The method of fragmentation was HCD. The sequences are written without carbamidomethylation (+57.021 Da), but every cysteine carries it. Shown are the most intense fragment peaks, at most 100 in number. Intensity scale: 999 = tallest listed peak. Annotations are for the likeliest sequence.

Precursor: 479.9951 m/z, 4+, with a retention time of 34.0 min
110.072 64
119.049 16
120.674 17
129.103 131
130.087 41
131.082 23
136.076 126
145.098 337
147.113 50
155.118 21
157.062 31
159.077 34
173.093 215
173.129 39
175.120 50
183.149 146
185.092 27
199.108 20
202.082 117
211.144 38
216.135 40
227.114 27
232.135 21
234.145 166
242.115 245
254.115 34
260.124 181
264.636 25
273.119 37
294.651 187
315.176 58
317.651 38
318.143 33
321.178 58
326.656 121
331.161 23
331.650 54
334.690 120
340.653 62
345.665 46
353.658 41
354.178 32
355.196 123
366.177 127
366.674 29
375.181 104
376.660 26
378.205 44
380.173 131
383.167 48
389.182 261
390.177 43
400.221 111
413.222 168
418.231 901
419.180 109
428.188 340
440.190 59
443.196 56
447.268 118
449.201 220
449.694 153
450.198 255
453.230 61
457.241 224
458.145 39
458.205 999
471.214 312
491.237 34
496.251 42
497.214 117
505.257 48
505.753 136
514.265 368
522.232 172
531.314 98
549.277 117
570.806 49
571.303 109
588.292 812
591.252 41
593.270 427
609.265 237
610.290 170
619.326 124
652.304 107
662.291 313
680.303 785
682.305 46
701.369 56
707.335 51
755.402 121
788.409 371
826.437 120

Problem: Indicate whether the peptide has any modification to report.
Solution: Negative.

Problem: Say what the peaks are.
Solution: y1 +K = 147.113 | y2 +S = 234.145 | y3 +S = 321.178 | y4 +P = 418.231 | y5 +I = 531.314 | y6++ +H = 334.690 | y7 +S = 755.402 | y7++ = 378.205 | y8 +A = 826.437 | y9++ +S = 457.241 | y10++ +N = 514.265 | y11++ +I = 570.806 | y12++ +P = 619.326 | y12+++ = 413.222 | b2 +AS = 159.077 | b3 +R = 315.176 | b5 +YD = 593.270 | b6 +S = 680.303 | b6++ = 340.653 | b7++ +P = 389.182 | y1-H2O = 129.103 | y1-NH3 = 130.087 | y2-H2O = 216.135 | y4-H2O = 400.221 | y10-H2O++ = 505.257 | y10-NH3++ = 505.753 | b6-H2O = 662.291 | b6-H2O++ = 331.650 | b7-H2O++ = 380.173 | a2 = 131.082 | a6 = 652.304 | NSA internal = 273.119 | SASH internal = 383.167 | SRYD internal = 522.232 | imm(H) = 110.072 | imm(Y) = 136.076

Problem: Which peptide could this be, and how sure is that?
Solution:
#1 ASRYDSPINSASHIPSSK: confident, 99%